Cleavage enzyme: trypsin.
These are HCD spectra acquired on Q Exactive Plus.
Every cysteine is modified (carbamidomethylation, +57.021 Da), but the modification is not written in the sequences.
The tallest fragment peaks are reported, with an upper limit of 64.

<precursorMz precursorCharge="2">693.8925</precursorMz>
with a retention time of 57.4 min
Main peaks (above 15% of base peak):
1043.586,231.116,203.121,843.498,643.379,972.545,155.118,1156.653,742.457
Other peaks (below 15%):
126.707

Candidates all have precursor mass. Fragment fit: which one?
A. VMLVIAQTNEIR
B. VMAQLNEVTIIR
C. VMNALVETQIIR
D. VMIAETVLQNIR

Best fit: D

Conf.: confident, 99%
Ion assignments: 203.121 a(2); 231.116 b(2); 643.379 y(5); 742.457 y(6); 843.498 y(7); 972.545 y(8); 1043.586 y(9); 1156.653 y(10)